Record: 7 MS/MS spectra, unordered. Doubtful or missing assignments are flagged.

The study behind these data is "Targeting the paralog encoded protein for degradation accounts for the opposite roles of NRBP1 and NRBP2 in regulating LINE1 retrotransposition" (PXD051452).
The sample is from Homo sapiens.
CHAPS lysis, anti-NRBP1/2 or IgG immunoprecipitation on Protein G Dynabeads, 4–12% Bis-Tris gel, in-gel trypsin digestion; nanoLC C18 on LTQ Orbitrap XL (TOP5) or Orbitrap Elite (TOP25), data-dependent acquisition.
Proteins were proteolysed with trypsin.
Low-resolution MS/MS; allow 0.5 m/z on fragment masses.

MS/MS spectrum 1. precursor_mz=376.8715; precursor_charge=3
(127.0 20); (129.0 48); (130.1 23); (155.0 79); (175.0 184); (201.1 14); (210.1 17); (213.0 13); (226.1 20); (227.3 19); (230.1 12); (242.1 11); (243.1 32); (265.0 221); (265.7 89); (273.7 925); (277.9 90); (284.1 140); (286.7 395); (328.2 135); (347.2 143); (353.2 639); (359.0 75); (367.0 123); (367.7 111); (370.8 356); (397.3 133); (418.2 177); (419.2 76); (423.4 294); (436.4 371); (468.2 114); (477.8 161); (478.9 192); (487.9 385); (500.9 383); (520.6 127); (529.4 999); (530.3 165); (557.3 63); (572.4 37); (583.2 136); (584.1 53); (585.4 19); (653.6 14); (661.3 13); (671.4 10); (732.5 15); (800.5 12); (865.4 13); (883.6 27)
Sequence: (+26)-AGELADKKDR 40%
Neutral mass: 1127.593 Da
Marked peaks:
ion	m/z
y4++	273.7
y8++	487.9
p-H2O+++	370.8
y7++	423.4
y8-H2O++	478.9
y1	175.0
y3	418.2
b9++	477.8
b7-H2O++	347.2
b3	284.1
b6	583.2
b4	397.3
y6++	367.0
b5	468.2
b2	155.0
b6 M+1	584.1

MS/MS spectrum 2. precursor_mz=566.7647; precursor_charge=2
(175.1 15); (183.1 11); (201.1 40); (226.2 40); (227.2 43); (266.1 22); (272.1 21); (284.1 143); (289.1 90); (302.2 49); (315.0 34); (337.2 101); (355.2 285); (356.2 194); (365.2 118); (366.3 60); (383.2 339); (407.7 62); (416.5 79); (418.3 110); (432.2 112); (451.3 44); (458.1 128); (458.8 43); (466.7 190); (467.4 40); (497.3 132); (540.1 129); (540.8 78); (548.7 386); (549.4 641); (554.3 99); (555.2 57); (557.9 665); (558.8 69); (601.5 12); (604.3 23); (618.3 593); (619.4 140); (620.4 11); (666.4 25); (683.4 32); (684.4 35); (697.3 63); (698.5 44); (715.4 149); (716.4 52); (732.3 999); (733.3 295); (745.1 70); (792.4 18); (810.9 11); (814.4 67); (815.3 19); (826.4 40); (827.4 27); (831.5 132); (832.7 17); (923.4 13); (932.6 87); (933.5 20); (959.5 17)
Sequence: EATVNGE(me)ENR 60%; EATVNGEE(me)NR 30%
Neutral mass: 1131.515 Da
Marked peaks, assuming the first:
ion	m/z
y6	732.3
p-H2O++	557.9
y5	618.3
b4-H2O	383.2
y6 M+1	733.3
y8++	466.7
b7	715.4
b3-H2O	284.1
y5 M+1	619.4
y7	831.5
b5-H2O	497.3
y3	418.3
b6-H2O	554.3
y2	289.1
y8	932.6
y7-NH3	814.4
b7-H2O	697.3
b7 M+1	716.4
b3	302.2
b8-H2O	826.4
b2	201.1
y2-NH3	272.1
y8 M+1	933.5
y7-NH3 M+1	815.3
b2-H2O	183.1

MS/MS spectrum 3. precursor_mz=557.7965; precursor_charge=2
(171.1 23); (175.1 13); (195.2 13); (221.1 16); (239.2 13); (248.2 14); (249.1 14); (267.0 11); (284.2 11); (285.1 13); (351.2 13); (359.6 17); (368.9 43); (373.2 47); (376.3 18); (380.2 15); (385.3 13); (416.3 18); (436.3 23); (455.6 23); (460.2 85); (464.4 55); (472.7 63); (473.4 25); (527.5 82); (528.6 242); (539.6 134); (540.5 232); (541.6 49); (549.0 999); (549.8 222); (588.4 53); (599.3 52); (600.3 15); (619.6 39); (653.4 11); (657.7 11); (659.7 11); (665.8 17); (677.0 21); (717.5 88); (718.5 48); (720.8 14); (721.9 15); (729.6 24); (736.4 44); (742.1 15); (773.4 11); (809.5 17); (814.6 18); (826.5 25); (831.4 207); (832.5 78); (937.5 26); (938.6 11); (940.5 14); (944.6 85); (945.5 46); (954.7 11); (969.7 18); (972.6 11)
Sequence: (ac)-KLNEQSPTR 90%
PTMs: acetylation on the N-terminus; Theoretical neutral mass: 1113.5778 Da; Intensity explained: 51%; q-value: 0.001; Neutral mass: 1113.578 Da
Marked peaks:
ion	m/z
p-H2O++	549.0
y7	831.4
y6	717.5
y8	944.6
y4	460.2
b4	527.5
y7 M+1	832.5
y5	588.4
y6 M+1	718.5
y3	373.2
y8 M+1	945.5
b1	171.1

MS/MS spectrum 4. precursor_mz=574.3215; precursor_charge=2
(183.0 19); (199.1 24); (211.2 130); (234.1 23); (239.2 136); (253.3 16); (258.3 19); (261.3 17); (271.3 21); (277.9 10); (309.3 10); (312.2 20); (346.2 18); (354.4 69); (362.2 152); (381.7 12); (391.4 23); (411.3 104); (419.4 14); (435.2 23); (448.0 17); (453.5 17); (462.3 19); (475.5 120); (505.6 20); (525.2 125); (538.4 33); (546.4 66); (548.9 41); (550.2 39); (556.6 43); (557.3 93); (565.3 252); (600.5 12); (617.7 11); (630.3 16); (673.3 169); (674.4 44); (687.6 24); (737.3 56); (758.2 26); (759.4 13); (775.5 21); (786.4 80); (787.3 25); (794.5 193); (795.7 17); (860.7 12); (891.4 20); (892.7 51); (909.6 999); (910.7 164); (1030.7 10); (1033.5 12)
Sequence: (+26)-VLDGYVISQK 80%
Neutral mass: 1146.628 Da
Marked peaks:
ion	m/z
y8	909.6
p-H2O++	565.3
y7	794.5
b6	673.3
y8 M+1	910.7
y3	362.2
b2	239.2
a2	211.2
y4	475.5
b4	411.3
y5-NH3	557.3
b7	786.4
b3	354.4
a5	546.4
y6	737.3
b6 M+1	674.4
b7 M+1	787.3
y8-H2O	891.4

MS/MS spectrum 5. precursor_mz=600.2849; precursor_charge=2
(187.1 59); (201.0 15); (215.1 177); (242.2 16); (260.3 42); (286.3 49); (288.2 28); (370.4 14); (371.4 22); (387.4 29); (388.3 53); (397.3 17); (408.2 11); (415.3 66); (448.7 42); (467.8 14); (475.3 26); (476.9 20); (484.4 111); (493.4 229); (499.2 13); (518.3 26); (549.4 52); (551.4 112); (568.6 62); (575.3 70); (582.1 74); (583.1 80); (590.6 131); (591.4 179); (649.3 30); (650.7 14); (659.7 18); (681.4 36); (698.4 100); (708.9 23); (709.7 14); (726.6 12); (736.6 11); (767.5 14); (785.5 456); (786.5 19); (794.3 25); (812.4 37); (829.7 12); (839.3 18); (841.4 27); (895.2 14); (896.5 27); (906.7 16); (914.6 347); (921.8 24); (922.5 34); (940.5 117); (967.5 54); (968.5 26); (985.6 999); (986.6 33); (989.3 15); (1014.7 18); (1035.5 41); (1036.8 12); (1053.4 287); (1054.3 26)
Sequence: AE(me)AESM(ox)YQIK 90%
PTMs: methylation on E2 and oxidation on M6; Theoretical neutral mass: 1198.5540 Da; Intensity explained: 77%; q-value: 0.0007; Neutral mass: 1198.555 Da
Marked peaks:
ion	m/z
y8	985.6
y6	785.5
y7	914.6
b9	1053.4
y8++	493.4
p-H2O++	591.4
b2	215.1
b8	940.5
y4	551.4
y8-H2O++ or b5-H2O	484.4
y5	698.4
b4	415.3
y8-H2O	967.5
y3	388.3
b3	286.3
y2	260.3
b9-H2O	1035.5
b7	812.4
y5-NH3	681.4
b8-H2O	922.5
y8 M+1	986.6
b6	649.3
a4	387.4
y7-H2O	896.5
b9 M+1	1054.3
y3-NH3	371.4
y6 M+1	786.5

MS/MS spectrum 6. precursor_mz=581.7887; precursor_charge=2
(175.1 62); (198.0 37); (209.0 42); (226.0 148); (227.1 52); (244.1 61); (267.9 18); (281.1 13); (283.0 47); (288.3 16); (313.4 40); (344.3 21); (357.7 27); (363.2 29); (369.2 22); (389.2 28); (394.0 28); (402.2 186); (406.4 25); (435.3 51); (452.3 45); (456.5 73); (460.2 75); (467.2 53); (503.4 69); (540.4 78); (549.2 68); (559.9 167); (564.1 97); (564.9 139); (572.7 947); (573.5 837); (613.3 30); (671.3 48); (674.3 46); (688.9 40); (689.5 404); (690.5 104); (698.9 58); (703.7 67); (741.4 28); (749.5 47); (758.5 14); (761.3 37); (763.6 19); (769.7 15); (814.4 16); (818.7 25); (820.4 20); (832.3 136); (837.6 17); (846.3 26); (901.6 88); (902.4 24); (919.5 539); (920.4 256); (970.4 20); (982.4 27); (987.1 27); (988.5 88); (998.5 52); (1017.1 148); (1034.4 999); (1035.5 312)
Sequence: KDSE(me)TGENIR 85%
PTMs: methylation on E4; Theoretical neutral mass: 1161.5626 Da; Intensity explained: 60%; Neutral mass: 1161.563 Da
Marked peaks:
ion	m/z
y9	1034.4
p-H2O++	572.7
y8	919.5
y6	689.5
y9 M+1	1035.5
y8 M+1	920.4
y3	402.2
b2-H2O	226.0
y7	832.3
y6 M+1	690.5
b9	988.5
y8++	460.2
y1	175.1
b2	244.1
y6-H2O	671.3
b7	761.3
b9-H2O	970.4
y2	288.3
y7-H2O	814.4

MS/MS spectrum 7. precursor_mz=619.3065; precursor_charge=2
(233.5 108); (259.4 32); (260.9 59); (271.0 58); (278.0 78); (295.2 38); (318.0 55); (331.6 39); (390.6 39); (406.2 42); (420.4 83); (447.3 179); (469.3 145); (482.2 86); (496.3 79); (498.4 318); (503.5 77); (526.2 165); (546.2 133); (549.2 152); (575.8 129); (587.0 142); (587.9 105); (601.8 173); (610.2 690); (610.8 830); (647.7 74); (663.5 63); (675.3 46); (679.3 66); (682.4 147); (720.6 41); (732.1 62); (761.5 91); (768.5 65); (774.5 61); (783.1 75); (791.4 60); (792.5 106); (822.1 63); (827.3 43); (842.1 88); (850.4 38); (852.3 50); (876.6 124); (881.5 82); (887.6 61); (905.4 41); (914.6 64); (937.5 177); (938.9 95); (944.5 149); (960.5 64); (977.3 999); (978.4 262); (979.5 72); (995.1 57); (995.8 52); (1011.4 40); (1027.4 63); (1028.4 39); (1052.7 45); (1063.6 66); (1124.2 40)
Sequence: FITDNTVEE(me)R 75%; FITDNTVE(me)ER 15%
Neutral mass: 1236.598 Da
Marked peaks, assuming the first:
ion	m/z
y8	977.3
p-H2O++	610.2
y8 M+1	978.4
y3	447.3
y9++ or y4	546.2
y7	876.6
y6	761.5
b9	1063.6
y8-NH3	960.5
b7-NH3	774.5
b7	791.4
b6-NH3	675.3